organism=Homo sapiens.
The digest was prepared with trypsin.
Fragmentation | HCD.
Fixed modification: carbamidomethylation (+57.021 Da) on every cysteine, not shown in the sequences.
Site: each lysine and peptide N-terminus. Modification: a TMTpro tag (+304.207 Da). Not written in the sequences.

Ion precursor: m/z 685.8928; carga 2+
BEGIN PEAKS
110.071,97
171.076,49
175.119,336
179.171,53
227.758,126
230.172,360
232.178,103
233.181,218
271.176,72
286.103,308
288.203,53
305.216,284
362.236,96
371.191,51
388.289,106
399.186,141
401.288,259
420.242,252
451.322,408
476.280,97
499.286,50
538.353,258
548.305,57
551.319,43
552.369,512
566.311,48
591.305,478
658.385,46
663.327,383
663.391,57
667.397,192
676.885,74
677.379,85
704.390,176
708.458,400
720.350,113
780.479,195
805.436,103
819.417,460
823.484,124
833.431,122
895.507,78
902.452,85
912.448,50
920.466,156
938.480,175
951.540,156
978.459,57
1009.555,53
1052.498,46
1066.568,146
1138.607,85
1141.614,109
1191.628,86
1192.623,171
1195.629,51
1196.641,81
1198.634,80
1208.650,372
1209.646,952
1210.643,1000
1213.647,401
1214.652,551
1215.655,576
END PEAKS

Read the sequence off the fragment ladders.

In neutral form, the 2+ precursor at m/z 685.8928 has a mass of 1369.771 Da.

y ladder (C-terminus first), start = water + proton (19.018):
y1 451.322: +432.304 = K(+304.21)
y2 552.369: +101.047 = T
y3 667.397: +115.028 = D
y4 780.479: +113.082 = L/I
y5 895.507: +115.028 = D
y6 1009.555: +114.048 = N
Step from the final y ion to the whole peptide (MH+): 361.22 = G with the terminal +304.21

b series, read from the N-terminus, beginning at a proton (1.007):
b1 362.236: +361.229 = G with the terminal +304.21
b2 476.280: +114.044 = N
b3 591.305: +115.025 = D
b4 704.390: +113.085 = L/I
b5 819.417: +115.027 = D
b6 920.466: +101.049 = T
Interval from the last b ion to the full peptide (MH+ less H2O): 432.30 = K(+304.21)

The matched sequence, GNDLDTK, has a theoretical mass of 1369.770 Da. The steps do not tell L from I, so the letters chosen there are not shown by the ladders.

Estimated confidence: 99%
Assignments: 305.22 -> cleaved tag; 362.24 -> b1; 451.32 -> y1; 476.28 -> b2; 552.37 -> y2; 591.31 -> b3; 667.40 -> y3; 676.89 -> parent-H2O++; 677.38 -> parent-NH3++; 704.39 -> b4; 780.48 -> y4; 819.42 -> b5; 895.51 -> y5; 902.45 -> b6-H2O; 920.47 -> b6; 1009.56 -> y6